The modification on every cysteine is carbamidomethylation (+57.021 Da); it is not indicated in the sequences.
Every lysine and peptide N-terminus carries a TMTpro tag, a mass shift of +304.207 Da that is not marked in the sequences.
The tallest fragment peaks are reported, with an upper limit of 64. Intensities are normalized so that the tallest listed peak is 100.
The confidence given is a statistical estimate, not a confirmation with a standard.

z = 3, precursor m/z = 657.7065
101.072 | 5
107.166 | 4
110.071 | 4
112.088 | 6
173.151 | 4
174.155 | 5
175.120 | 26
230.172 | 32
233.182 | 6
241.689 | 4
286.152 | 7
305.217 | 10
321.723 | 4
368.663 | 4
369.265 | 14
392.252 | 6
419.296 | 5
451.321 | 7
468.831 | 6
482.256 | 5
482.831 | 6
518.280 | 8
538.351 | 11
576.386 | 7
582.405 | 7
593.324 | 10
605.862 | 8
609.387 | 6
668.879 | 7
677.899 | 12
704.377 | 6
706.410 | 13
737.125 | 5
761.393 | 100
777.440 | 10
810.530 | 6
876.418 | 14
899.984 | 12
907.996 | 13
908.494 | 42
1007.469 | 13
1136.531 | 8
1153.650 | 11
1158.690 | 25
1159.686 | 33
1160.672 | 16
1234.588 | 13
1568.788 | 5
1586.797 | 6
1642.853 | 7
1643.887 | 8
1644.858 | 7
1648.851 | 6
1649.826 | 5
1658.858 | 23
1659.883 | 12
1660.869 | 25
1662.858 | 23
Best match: KVQMDGSVSGAQR
Assignment confidence: high
Modifications: only the fixed ones
Calculated monoisotopic mass: 1970.0864 Da
Bonds covered: 8 of 12
Protein: Liprin-alpha 1 (Ppfia1, B8QI33)
Position in protein: 1244-1256
Organism: Mus musculus
Precursor neutral mass: 1970.098 Da
Stretches of unproven order: V2-Q3, S9-Q12
Ion assignments:
mz,ion
175.120,y1
518.280,y5
704.377,y7
761.393,y8
876.418,y9
1007.469,y10
1234.588,y12
369.265,b1^2
482.831,b3^2
605.862,b5^2
677.899,b7^2
286.152,y2-NH3
668.879,b7-H2O^2
101.072,Q immonium
112.088,R-NH3 immonium
305.217,intact tag

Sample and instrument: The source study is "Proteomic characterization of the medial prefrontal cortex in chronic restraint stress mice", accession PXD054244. Taxonomy: Mus musculus. Sample conditions: material: medial prefrontal cortex. Digest: trypsin. Acquisition instrument: Orbitrap Fusion Lumos.